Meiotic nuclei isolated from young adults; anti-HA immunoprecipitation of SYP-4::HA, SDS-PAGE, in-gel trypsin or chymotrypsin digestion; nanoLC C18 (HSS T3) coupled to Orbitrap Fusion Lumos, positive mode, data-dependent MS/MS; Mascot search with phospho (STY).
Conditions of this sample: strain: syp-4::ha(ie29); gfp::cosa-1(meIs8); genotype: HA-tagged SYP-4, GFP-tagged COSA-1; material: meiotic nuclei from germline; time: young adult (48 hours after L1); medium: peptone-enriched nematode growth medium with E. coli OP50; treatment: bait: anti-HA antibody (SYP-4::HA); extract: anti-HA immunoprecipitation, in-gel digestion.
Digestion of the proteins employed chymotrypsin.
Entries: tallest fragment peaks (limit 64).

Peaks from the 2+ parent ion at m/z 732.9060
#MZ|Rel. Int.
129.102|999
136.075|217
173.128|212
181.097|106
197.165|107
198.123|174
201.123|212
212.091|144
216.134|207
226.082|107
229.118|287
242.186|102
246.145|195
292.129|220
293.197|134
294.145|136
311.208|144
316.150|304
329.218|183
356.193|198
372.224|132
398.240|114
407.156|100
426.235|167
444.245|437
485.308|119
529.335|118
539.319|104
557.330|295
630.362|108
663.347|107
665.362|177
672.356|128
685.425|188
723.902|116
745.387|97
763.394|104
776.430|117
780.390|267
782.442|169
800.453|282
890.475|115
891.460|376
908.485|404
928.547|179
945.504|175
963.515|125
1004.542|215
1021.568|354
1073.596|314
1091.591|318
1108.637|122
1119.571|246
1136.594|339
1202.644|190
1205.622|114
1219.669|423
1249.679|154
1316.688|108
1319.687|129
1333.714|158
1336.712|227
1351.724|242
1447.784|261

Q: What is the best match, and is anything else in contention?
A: KSIDLKDKYQNL
Reliability: 0.99

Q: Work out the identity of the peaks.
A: 246.145: y2, 665.362: y5, 780.390: y6, 908.485: y7, 1021.568: y8, 1136.594: y9, 1249.679: y10, 1336.712: y11, 216.134: b2, 329.218: b3, 444.245: b4, 557.330: b5, 685.425: b6, 800.453: b7, 928.547: b8, 1219.669: b10, 1333.714: b11, 229.118: y2-NH3, 356.193: y3-H2O, 890.475: y7-H2O, 891.460: y7-NH3, 1004.542: y8-NH3, 1119.571: y9-NH3, 1319.687: y11-NH3, 198.123: b2-H2O, 311.208: b3-H2O, 426.235: b4-H2O, 539.319: b5-H2O, 782.442: b7-H2O, 1073.596: b9-H2O, 1202.644: b10-NH3, 1316.688: b11-NH3, 529.335: a5, 723.902: p-H2O(2+), 173.128: int SI-CO, 201.123: int SI, 242.186: int LK, 292.129: int YQ, 316.150: int SID, 372.224: int KDK, 485.308: int LKDK, 136.075: imm(Y)

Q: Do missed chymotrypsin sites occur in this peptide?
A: 2 left uncut: after L5 and Y9.

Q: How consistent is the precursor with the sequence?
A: The theoretical m/z is 732.9065, which gives an error of -0.6 ppm.